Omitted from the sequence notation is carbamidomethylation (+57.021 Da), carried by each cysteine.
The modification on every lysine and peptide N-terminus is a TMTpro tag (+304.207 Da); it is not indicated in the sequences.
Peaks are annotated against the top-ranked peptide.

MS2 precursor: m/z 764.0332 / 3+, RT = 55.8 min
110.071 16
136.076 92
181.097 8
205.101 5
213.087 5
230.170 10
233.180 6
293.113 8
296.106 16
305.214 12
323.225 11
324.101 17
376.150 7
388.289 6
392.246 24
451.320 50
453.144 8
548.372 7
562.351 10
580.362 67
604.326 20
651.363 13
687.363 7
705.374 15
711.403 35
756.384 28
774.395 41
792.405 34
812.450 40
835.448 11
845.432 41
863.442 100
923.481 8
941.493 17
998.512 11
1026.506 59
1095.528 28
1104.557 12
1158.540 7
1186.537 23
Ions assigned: 451.320 y1 | 580.362 y2 | 711.403 y3 | 812.450 y4 | 941.493 y5 | 1104.557 y6 | 392.246 b1 | 604.326 b3 | 705.374 b4 | 792.405 b5 | 863.442 b6 | 1026.506 b7 | 1186.537 b8 | 562.351 y2-H2O | 923.481 y5-H2O | 687.363 b4-H2O | 774.395 b5-H2O | 845.432 b6-H2O | 835.448 a6 | 998.512 a7 | 1158.540 a8 | 213.087 internal PD | 293.113 internal YE | 296.106 internal YC-CO | 324.101 internal YC | 453.144 internal CYE | 136.076 immonium Y | 305.214 tag ion
Candidate peptides:
1) SPDTSAYCYETMEK | 0.99
Modified residues: only the fixed ones | Theoretical neutral mass: 2289.0790 Da | Error: -0.5 ppm | Share of listed intensity explained: 85% | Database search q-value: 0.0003 | Protein: Microtubule-associated protein 1B (Map1b, P15205) | Position in protein: 2027-2040 | Taxon: Rattus norvegicus | Stretches of unproven order: P2-D3

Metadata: This sample is of Rattus norvegicus origin. Experimental condition: material: hippocampus; time: aged (70 weeks old at start); tmt mix: ethanol gavage and water gavage rats; fraction: 18. The protein sample was treated with trypsin for digestion. Instrument of acquisition: Q Exactive HF.